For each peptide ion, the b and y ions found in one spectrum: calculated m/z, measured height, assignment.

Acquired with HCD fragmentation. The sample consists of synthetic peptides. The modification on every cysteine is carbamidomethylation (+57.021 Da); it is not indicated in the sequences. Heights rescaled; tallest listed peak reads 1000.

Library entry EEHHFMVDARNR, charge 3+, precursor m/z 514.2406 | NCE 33
175.119 [30] [y1]  258.654 [1000] [y4^2]  267.109 [10] [b4^2]  289.162 [20] [y2]
396.151 [60] [b3]  431.222 [70] [y7^2]  504.756 [310] [y8^2]  516.300 [20] [y4]
533.210 [20] [b4]  573.285 [400] [y9^2]  641.815 [70] [y10^2]  680.279 [20] [b5]
1025.415 [30] [b8]

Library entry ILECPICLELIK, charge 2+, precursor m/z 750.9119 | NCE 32
147.113 [100] [y1]  227.175 [580] [b2]  260.197 [60] [y2]  356.218 [230] [b3]
493.291 [270] [y8^2]  502.324 [90] [y4]  516.249 [140] [b4]  573.307 [240] [y9^2]
613.301 [200] [b5]  615.408 [100] [y5]  694.370 [10] [y11^2]  726.385 [260] [b6]
775.438 [260] [y6]  886.416 [80] [b7]  888.522 [90] [y7]  985.575 [1000] [y8]
999.500 [50] [b8]  1128.543 [60] [b9]  1145.606 [320] [y9]  1274.648 [310] [y10]
1387.732 [40] [y11]

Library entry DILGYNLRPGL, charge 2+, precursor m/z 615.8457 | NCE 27
132.102 [10] [y1]  229.118 [770] [b2]  286.176 [500] [y3]  342.202 [180] [b3]
399.224 [160] [b4]  416.737 [80] [y7^2]  442.277 [210] [y4]  445.248 [10] [y8^2]
501.790 [470] [y9^2]  555.361 [150] [y5]  562.287 [30] [b5]  669.404 [360] [y6]
676.330 [20] [b6]  789.414 [30] [b7]  832.468 [260] [y7]  889.489 [1000] [y8]
945.515 [240] [b8]  1002.573 [350] [y9]

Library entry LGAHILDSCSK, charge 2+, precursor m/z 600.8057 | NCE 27
147.113 [150] [y1]  171.113 [100] [b2]  234.145 [200] [y2]  242.150 [60] [b3]
379.209 [600] [b4]  394.175 [60] [y3]  480.234 [980] [y8^2]  481.208 [580] [y4]
492.293 [580] [b5]  515.753 [290] [y9^2]  544.264 [470] [y10^2]  596.234 [330] [y5]
605.377 [180] [b6]  709.319 [1000] [y6]  720.404 [360] [b7]  807.436 [40] [b8]
822.403 [660] [y7]  959.461 [110] [y8]  967.467 [60] [b9]  1030.499 [30] [y9]
1054.499 [60] [b10]  1087.520 [40] [y10]